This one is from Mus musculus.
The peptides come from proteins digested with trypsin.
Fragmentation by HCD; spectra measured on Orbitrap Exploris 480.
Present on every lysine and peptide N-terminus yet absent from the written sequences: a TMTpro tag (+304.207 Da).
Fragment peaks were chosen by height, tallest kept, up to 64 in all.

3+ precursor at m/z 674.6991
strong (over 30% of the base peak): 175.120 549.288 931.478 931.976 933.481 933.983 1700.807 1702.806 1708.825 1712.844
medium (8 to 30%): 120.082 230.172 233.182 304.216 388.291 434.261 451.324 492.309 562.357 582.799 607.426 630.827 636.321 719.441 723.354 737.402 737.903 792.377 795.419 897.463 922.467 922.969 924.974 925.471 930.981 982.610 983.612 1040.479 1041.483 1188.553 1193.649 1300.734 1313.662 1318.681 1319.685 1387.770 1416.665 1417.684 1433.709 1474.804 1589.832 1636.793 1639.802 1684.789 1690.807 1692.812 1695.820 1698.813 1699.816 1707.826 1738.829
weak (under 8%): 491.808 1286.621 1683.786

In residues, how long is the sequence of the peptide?
Residues: 12.

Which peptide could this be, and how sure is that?
EDSSSTEFVEKR
Confidence: 99%

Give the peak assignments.
120.082	imm F
175.120	y1+
304.216	y2++
434.261	b1+
491.808	y5++
492.309	y5++ iso1
549.288	b2+
607.426	y2+
636.321	b3+
719.441	y3-NH3+
723.354	b4+
737.402	y10++
792.377	b5-H2O+
982.610	y5+
1040.479	b7+
1041.483	b7+ iso1
1286.621	b9+

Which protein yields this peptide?
Sorting nexin-2 (Snx2, Q9CWK8), residues 224 to 235.